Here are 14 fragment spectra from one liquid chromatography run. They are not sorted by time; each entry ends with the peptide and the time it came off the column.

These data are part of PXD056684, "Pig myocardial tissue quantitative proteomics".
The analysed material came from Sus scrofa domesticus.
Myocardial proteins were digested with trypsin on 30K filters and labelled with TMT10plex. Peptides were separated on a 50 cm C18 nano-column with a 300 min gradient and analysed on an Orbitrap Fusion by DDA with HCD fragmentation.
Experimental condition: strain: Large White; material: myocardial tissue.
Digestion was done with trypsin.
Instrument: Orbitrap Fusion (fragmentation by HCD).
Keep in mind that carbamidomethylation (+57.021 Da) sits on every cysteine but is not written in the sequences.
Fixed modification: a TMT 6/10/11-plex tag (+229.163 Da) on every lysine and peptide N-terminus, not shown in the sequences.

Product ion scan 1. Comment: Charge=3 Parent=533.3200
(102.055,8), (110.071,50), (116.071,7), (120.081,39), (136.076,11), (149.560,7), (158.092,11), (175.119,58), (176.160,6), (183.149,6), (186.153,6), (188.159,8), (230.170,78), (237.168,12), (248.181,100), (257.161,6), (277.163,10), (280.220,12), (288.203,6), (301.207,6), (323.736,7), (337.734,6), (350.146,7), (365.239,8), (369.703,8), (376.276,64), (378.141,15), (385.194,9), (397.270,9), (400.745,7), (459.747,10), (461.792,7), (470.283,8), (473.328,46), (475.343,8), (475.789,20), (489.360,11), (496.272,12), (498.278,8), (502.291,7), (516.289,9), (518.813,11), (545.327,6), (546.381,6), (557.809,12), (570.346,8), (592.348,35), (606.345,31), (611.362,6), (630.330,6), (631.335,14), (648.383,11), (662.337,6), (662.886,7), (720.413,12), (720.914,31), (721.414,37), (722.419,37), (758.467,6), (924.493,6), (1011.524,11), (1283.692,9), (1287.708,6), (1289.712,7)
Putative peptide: KSFENFIVR - very strong
Peak labels: immonium E 102.055 | immonium F 120.081 | y1-NH3+ 158.092 | y1+ 175.119 | cleaved tag 230.170 | y2-NH3+ 257.161 | b2++ 337.734 | b4++ 475.789 | b6++ 606.345 | y5+ 648.383 | b7++ 662.886 | y7+ 924.493 | y8+ 1011.524
Retention time: 91.1 min

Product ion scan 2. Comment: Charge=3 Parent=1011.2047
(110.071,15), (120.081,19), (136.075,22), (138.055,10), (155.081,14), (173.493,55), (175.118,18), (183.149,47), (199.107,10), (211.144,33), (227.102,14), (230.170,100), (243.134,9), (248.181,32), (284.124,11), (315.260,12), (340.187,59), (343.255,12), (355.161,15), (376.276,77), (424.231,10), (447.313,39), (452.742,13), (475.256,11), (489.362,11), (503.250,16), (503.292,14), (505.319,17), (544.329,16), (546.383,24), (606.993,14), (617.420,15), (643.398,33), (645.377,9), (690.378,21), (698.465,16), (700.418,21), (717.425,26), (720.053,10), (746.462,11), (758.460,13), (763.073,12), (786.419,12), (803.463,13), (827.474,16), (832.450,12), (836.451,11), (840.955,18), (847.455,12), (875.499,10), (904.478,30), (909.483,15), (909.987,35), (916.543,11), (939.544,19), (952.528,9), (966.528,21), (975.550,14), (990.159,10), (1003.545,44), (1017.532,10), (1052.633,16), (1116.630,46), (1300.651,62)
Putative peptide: SNLVGM(ox)GVIPLEYLPGENADTLGLTGR - very strong
Peak labels: immonium Y 136.075 | y1+ 175.118 | cleaved tag 230.170 | int PGE 284.124 | int PLE 340.187 | int PLEY 503.250 | y5+ 503.292 | b3+ 544.329 | b4+ 643.398 | b5+ 700.418 | y7+ 717.425 | y8+ 832.450 | b6+ 847.455 | b7+ 904.478 | b8-CH4SO+ 939.544 | a8+ 975.550 | b8+ 1003.545 | y10+ 1017.532 | b9-CH4SO+ 1052.633 | b9+ 1116.630 | y13+ 1300.651
Retention time: 258.1 min

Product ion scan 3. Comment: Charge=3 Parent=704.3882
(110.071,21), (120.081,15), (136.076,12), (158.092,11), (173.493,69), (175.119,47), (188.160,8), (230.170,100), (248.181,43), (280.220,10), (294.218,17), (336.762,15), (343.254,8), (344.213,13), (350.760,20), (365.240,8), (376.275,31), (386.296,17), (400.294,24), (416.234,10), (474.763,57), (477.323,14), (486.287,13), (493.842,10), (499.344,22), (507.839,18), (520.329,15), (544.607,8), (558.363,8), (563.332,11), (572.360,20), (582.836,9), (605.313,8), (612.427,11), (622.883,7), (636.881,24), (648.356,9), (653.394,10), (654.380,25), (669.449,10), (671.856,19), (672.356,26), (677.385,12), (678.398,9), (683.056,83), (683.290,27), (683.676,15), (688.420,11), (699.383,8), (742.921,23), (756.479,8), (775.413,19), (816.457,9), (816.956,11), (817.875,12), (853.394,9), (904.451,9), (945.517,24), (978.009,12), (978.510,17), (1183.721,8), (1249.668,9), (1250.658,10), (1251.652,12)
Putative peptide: KLVSQEEM(ox)EFIQR - very strong
Peak labels: immonium F 120.081 | y1-NH3+ 158.092 | y1+ 175.119 | cleaved tag 230.170 | b1++ 294.218 | b2++ 350.760 | b3++ 400.294 | b5++ 507.839 | y4+ 563.332 | b6++ 572.360 | b7++ 636.881 | precursor-CH4SO+++ 683.056 | y6-CH4SO+ 775.413 | y7-CH4SO+ 904.451
Retention time: 80.1 min

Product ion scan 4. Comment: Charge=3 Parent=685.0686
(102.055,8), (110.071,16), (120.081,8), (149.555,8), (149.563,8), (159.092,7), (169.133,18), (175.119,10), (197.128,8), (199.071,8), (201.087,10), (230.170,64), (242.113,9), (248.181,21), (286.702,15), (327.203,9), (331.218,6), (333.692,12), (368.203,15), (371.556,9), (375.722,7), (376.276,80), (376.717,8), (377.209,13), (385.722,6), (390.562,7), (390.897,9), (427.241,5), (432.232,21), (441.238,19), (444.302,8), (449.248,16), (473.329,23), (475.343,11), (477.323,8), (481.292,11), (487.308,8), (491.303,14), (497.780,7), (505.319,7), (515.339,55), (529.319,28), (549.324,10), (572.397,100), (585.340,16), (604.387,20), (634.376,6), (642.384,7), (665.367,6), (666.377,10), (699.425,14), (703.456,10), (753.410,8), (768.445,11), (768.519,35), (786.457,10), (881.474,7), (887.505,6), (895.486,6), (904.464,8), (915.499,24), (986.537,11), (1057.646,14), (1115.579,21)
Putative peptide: TLAPSSEAEVAPVPVK - very strong
Peak labels: immonium E 102.055 | int PV-CO 169.133 | int PV 197.128 | int EA 201.087 | cleaved tag 230.170 | y3++ 286.702 | b1+ 331.218 | y1+ 376.276 | b2+ 444.302 | y2+ 475.343 | b3+ 515.339 | y3+ 572.397 | y10++ 634.376 | b5+ 699.425 | b6-H2O+ 768.445 | y5+ 768.519 | b6+ 786.457 | a7+ 887.505 | b7+ 915.499 | b8+ 986.537 | b9+ 1115.579
Likely co-fragmented peptide: ALDHSQLPSGLVIDK, 3+, precursor 684.40. Ions: y2+ 491.303 | b3+ 529.319 | y3+ 604.387 | b4+ 666.377 | y4+ 703.456 | b5+ 753.410 | b6+ 881.474 | y8+ 1057.646
Retention time: 119.4 min

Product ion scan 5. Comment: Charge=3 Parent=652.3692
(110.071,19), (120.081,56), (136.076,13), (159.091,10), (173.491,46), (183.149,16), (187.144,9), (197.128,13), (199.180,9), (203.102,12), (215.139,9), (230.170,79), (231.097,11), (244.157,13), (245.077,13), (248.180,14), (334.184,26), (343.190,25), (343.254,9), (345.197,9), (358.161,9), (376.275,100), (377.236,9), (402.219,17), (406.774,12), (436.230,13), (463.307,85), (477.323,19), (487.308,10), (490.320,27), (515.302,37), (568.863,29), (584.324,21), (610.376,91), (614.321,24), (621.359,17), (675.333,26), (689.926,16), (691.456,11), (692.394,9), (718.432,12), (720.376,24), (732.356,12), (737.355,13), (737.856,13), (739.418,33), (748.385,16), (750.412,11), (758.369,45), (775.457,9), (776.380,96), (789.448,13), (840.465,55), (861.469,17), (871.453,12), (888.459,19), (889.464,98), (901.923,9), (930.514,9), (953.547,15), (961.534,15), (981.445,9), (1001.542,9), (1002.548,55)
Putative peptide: DGICTLLITEFSK - very strong
Peak labels: immonium F 120.081 | int TL-CO 187.144 | int TL-H2O 197.128 | int TE-CO 203.102 | int TL 215.139 | cleaved tag 230.170 | int TE 231.097 | b1+ 345.197 | y1+ 376.275 | b2+ 402.219 | y2+ 463.307 | a3+ 487.308 | b3+ 515.302 | y3+ 610.376 | b4+ 675.333 | y4+ 739.418 | a5+ 748.385 | b5-H2O+ 758.369 | b5+ 776.380 | y5+ 840.465 | a6+ 861.469 | b6-H2O+ 871.453 | b6+ 889.464 | y6+ 953.547 | b7+ 1002.548
Retention time: 233.5 min

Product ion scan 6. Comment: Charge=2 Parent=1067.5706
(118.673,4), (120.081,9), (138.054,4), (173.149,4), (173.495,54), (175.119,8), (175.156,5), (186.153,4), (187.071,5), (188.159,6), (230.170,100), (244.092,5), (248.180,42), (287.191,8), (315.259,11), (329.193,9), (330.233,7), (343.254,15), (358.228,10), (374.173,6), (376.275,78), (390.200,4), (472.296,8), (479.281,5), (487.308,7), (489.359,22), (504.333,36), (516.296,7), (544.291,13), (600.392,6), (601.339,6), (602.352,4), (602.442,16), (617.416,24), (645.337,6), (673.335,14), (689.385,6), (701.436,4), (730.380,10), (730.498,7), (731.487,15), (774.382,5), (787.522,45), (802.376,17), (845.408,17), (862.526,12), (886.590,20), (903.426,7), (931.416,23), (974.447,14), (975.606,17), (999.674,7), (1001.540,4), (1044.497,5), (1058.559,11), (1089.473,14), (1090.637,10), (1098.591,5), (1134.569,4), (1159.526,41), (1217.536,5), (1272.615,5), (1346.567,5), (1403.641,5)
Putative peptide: GAGEEEEIDIMELLK - very strong
Peak labels: cleaved tag 230.170 | b1+ 287.191 | a2+ 330.233 | b2+ 358.228 | int IME 374.173 | y1+ 376.275 | y2+ 489.359 | a4+ 516.296 | b4+ 544.291 | y3+ 602.442 | a5+ 645.337 | b5+ 673.335 | y4+ 731.487 | a6+ 774.382 | b6+ 802.376 | y5+ 862.526 | a7+ 903.426 | b7+ 931.416 | y6+ 975.606 | b8+ 1044.497 | precursor-H2O++ 1058.559 | y7+ 1090.637 | b9+ 1159.526 | b10+ 1272.615 | b11+ 1403.641
Likely co-fragmented peptide: LEEEDEDQEDGESGCTFLVGLIQK, 3+, precursor 1066.85. Ions: b2+ 472.296 | y2+ 504.333 | b3+ 601.339 | y3+ 617.416 | b4+ 730.380 | y4+ 730.498 | y5+ 787.522 | b5+ 845.408 | y6+ 886.590 | b6+ 974.447 | y7+ 999.674 | b7+ 1089.473 | b8+ 1217.536 | b9+ 1346.567
Retention time: 242.0 min

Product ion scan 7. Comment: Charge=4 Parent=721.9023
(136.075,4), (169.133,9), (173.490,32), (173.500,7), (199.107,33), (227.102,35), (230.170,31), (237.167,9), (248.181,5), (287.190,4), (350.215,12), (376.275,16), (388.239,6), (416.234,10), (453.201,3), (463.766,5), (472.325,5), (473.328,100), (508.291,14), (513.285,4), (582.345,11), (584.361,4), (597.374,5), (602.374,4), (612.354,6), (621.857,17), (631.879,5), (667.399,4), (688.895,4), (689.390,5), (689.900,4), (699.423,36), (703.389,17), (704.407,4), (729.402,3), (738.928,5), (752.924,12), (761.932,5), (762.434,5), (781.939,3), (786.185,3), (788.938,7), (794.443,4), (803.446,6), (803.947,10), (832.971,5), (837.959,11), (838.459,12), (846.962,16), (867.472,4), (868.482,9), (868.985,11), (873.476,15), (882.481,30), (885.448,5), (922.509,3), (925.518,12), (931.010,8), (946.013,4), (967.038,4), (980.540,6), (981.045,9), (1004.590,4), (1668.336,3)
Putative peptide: GEPVSADKYVTSAPVPEPEPK - very strong
Peak labels: immonium Y 136.075 | int EP-CO 199.107 | int EP 227.102 | cleaved tag 230.170 | y2++ 237.167 | b1+ 287.190 | y4++ 350.215 | y1+ 376.275 | a2+ 388.239 | b2+ 416.234 | y2+ 473.328 | b3+ 513.285 | y3-H2O+ 584.361 | y3+ 602.374 | b4+ 612.354 | b8++ 621.857 | y4+ 699.423 | b9++ 703.389 | y16+++ 729.402 | b10++ 752.924 | b11-H2O++ 794.443 | b11++ 803.446 | b11++ isotope 803.947 | b12-H2O++ 837.959 | b12-H2O++ isotope 838.459 | b12++ 846.962 | b13-H2O++ 873.476 | b13++ 882.481 | b7+ 885.448 | y6+ 925.518 | b14++ 931.010 | b15++ 980.540 | b15++ isotope 981.045
Retention time: 104.2 min

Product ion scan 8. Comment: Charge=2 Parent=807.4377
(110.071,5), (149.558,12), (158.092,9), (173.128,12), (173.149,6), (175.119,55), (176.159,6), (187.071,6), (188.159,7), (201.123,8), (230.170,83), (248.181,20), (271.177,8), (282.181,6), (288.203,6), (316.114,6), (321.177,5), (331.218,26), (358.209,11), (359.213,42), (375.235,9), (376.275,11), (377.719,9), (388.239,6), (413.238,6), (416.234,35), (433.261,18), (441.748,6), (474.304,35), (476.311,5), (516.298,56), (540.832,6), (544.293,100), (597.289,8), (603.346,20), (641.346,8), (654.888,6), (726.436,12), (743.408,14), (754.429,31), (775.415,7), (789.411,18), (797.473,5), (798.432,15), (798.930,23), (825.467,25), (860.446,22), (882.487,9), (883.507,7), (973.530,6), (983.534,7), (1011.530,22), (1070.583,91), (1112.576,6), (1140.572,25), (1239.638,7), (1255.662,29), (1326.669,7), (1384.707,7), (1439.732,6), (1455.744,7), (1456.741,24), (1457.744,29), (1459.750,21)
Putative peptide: EGQPLAGEEVSIR - very strong
Peak labels: y1-NH3+ 158.092 | int SI-CO 173.128 | y1+ 175.119 | int GE 187.071 | int SI 201.123 | cleaved tag 230.170 | y2-NH3+ 271.177 | int PLA 282.181 | y2+ 288.203 | int GEE 316.114 | a1+ 331.218 | y3-NH3+ 358.209 | b1+ 359.213 | y3+ 375.235 | a2+ 388.239 | b2+ 416.234 | y4+ 474.304 | a3+ 516.298 | b3+ 544.293 | int PLAGEE 597.289 | y5+ 603.346 | b4+ 641.346 | a5+ 726.436 | b5+ 754.429 | y7+ 789.411 | a6+ 797.473 | precursor-H2O++ 798.432 | precursor-NH3++ 798.930 | b6+ 825.467 | y8+ 860.446 | b7+ 882.487 | y9+ 973.530 | a8+ 983.534 | b8+ 1011.530 | y10+ 1070.583 | a9+ 1112.576 | b9+ 1140.572 | b10+ 1239.638 | y12+ 1255.662 | b11+ 1326.669
Retention time: 68.4 min

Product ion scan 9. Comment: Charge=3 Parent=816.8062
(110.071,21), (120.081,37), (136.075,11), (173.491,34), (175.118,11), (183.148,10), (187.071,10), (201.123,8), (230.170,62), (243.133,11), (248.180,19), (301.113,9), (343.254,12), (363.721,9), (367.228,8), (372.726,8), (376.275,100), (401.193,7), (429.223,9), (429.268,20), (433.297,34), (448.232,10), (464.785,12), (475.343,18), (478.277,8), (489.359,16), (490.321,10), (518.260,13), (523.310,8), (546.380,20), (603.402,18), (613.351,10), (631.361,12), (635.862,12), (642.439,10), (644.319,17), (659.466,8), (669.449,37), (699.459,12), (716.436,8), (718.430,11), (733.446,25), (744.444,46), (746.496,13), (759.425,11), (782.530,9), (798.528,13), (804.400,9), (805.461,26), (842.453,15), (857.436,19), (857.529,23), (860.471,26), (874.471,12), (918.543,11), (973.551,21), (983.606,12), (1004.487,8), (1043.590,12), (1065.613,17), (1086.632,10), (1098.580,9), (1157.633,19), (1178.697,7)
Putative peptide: QATTIIADNIIFLSDQVK - very strong
Peak labels: immonium F 120.081 | cleaved tag 230.170 | int ADN 301.113 | y1+ 376.275 | b2+ 429.268 | y2+ 475.343 | y3+ 603.402 | b4-H2O+ 613.351 | b4+ 631.361 | y4+ 718.430 | b5+ 744.444 | y5+ 805.461 | b6+ 857.529 | y6+ 918.543 | b8+ 1043.590 | y7+ 1065.613 | b9+ 1157.633 | y8+ 1178.697
Likely co-fragmented peptide: IFPGDTILETGEVIPLM(ox)K, 3+, precursor 816.47. Ions: b2+ 490.321 | y2+ 523.310 | y4+ 733.446 | b5+ 759.425 | b6+ 860.471 | b7+ 973.551 | b8+ 1086.632
Retention time: 263.2 min

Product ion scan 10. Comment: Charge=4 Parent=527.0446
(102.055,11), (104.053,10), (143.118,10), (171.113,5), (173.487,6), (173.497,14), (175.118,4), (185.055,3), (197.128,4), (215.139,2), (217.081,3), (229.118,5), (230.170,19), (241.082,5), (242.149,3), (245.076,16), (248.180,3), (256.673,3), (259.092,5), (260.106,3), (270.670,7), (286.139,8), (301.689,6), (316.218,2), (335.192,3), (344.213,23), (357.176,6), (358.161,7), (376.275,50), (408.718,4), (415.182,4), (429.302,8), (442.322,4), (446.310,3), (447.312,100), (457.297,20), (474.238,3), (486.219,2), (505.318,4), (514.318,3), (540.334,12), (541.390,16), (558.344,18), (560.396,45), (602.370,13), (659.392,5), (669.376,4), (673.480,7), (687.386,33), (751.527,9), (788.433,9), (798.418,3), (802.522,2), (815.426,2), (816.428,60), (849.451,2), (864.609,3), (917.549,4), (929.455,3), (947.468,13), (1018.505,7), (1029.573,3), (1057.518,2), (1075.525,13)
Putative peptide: NLTEEMAGLDEIIAK - very strong
Peak labels: immonium E 102.055 | immonium M 104.053 | int GL-CO 143.118 | int GL 171.113 | int LT-H2O 197.128 | int LT 215.139 | int DE-CO 217.081 | int LD 229.118 | cleaved tag 230.170 | int EE-H2O 241.082 | int AGL 242.149 | int DE 245.076 | int EE 259.092 | int MAG 260.106 | int GLD 286.139 | a1+ 316.218 | b1+ 344.213 | int AGLD 357.176 | int LDE 358.161 | y1+ 376.275 | int GLDE 415.182 | a2+ 429.302 | y2+ 447.312 | b2+ 457.297 | b3-H2O+ 540.334 | b3+ 558.344 | y3+ 560.396 | a4+ 659.392 | b4-H2O+ 669.376 | y4+ 673.480 | b4+ 687.386 | a5+ 788.433 | b5-H2O+ 798.418 | y5+ 802.522 | b5+ 816.428 | y6+ 917.549 | b6-H2O+ 929.455 | b6+ 947.468 | b7+ 1018.505 | b8-H2O+ 1057.518 | b8+ 1075.525
Retention time: 227.6 min

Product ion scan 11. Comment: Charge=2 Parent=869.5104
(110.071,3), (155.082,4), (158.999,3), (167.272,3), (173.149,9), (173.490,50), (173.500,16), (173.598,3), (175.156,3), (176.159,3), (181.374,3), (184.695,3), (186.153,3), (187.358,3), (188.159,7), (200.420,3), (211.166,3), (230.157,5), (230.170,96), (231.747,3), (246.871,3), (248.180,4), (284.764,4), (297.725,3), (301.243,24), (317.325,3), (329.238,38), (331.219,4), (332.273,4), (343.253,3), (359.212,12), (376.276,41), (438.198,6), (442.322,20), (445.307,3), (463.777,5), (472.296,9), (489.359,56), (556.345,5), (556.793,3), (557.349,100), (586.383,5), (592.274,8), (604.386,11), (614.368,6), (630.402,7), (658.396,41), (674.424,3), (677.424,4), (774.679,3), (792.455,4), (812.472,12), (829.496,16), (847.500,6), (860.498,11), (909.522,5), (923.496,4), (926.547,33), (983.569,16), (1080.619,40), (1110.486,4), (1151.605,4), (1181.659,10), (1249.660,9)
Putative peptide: VLDTPGPPQDLK - very strong
Peak labels: int PG 155.082 | cleaved tag 230.170 | a1+ 301.243 | b1+ 329.238 | y1+ 376.276 | int PPQD 438.198 | b2+ 442.322 | y6++ 463.777 | y2+ 489.359 | b3+ 557.349 | int PGPPQD 592.274 | y3+ 604.386 | a4+ 630.402 | b4+ 658.396 | b6+ 812.472 | y5+ 829.496 | precursor-H2O++ 860.498 | b7+ 909.522 | y6+ 926.547 | y7+ 983.569 | y8+ 1080.619 | b10+ 1249.660
Retention time: 113.2 min

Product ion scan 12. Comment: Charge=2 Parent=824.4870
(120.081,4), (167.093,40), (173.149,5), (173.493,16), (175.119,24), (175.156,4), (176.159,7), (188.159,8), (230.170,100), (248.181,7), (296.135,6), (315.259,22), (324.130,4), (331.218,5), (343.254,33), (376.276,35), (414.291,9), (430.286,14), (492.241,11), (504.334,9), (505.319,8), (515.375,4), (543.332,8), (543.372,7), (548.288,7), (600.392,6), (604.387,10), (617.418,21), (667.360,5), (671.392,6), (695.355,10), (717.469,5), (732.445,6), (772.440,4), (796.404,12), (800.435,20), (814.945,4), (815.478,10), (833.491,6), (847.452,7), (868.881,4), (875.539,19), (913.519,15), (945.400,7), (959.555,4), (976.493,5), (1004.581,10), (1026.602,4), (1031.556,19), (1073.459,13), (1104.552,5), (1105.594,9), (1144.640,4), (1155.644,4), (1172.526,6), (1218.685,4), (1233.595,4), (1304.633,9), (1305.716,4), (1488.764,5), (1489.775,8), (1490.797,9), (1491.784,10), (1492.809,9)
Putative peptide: LSLGSQTDLQK - very strong
Peak labels: cleaved tag 230.170 | a1+ 315.259 | b1+ 343.254 | y1+ 376.276 | b2+ 430.286 | y2+ 504.334 | a3+ 515.375 | b3+ 543.372 | b4+ 600.392 | y3+ 617.418 | y4+ 732.445 | b6+ 815.478 | y5+ 833.491 | b8+ 1031.556 | y8+ 1105.594 | b9+ 1144.640 | y9+ 1218.685 | y10+ 1305.716
Likely co-fragmented peptide: LAEQELIETSER, 2+, precursor 823.94. Ions: y1+ 175.119 | b2+ 414.291 | y4+ 492.241 | b3+ 543.332 | b4+ 671.392 | b5+ 800.435 | y7+ 847.452 | b6+ 913.519 | y8+ 976.493 | b7+ 1026.602 | y9+ 1104.552 | b8+ 1155.644 | y10+ 1233.595 | y11+ 1304.633
Retention time: 96.5 min

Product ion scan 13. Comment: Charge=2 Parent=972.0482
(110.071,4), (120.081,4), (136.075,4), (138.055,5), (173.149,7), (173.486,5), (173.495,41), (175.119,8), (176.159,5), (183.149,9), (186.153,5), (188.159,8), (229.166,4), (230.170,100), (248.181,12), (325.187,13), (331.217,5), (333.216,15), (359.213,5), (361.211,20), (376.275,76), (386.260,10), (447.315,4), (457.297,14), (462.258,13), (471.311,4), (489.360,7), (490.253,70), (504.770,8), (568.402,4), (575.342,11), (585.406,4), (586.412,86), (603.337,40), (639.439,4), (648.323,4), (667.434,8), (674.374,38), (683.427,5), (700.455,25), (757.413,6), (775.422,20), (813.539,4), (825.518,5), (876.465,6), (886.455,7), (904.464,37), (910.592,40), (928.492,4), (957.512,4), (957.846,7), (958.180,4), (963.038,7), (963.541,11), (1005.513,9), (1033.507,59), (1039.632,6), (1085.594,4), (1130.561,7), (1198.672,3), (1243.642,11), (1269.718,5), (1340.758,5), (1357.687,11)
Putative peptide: MEIATEEPLNPIK - very strong
Peak labels: cleaved tag 230.170 | int PLN 325.187 | a1+ 333.216 | b1+ 361.211 | y1+ 376.275 | a2+ 462.258 | y2+ 489.360 | b2+ 490.253 | y3-H2O+ 568.402 | a3+ 575.342 | y3+ 586.412 | b3+ 603.337 | b4+ 674.374 | y4-NH3+ 683.427 | y4+ 700.455 | b5-H2O+ 757.413 | b5+ 775.422 | y5+ 813.539 | a6+ 876.465 | b6-H2O+ 886.455 | b6+ 904.464 | y6+ 910.592 | precursor-H2O++ 963.038 | precursor-NH3++ 963.541 | a7+ 1005.513 | b7+ 1033.507 | y7+ 1039.632 | b8+ 1130.561 | b9+ 1243.642 | y9+ 1269.718 | y10+ 1340.758 | b10+ 1357.687
Retention time: 148.2 min

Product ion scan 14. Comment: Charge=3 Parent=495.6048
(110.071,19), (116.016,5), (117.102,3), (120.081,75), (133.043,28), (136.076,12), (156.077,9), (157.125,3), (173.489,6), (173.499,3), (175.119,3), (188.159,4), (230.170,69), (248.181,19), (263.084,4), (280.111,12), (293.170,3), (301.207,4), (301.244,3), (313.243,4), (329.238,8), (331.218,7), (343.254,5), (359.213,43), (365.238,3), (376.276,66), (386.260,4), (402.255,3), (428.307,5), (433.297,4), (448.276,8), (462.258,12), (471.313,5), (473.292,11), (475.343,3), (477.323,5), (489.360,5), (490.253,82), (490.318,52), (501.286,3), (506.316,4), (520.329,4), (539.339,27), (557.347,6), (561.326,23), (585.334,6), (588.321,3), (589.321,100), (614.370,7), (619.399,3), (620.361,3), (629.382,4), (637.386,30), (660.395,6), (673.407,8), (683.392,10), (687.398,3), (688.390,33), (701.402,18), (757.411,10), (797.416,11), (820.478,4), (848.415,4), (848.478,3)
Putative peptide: EMVVCFNK - very strong
Peak labels: immonium F 120.081 | immonium C(cam) 133.043 | cleaved tag 230.170 | a1+ 331.218 | b1+ 359.213 | y1+ 376.276 | a2+ 462.258 | y2-NH3+ 473.292 | b2+ 490.253 | y2+ 490.318 | a3+ 561.326 | b3+ 589.321 | y3-NH3+ 620.361 | y3+ 637.386 | a4+ 660.395 | b4+ 688.390 | y4+ 797.416 | b5+ 848.415
Retention time: 105.9 min